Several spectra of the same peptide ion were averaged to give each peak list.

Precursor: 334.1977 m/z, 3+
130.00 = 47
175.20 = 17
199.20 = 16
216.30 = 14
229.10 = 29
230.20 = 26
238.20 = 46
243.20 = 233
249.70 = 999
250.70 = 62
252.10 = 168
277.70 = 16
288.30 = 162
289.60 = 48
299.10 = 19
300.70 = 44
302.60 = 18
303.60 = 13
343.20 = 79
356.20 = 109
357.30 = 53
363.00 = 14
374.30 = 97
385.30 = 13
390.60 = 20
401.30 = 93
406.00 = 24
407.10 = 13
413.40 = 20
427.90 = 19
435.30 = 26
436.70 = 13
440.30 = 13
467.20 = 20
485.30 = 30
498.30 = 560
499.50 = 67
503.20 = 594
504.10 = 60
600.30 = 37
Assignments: 288.30 (y2 +IR), 401.30 (y3 +L), 498.30 (y4 +P), 249.70 (y4 2+), 374.30 (b4), 503.20 (b5 +E), 252.10 (b5 2+), 600.30 (b6 +P), 300.70 (b6 2+), 485.30 (b5-H2O), 243.20 (b5-H2O 2+), 504.10 (b5 isotope)
Putative peptide: KSGTEPLIR
ID confidence: secure, 99%
Formula: C43H77N13O14; Share of listed intensity explained: 78%; Protein: Phosphoglucosamine mutase (glmM, P31120); Location: 412-420; Protein's organism: Escherichia coli; Residues the ladder does not order: K1-T4, I8-R9

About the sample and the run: The sample originates from Escherichia coli. Tandem mass spectra were obtained by CID. Low-resolution MS/MS; allow 0.5 m/z on fragment masses.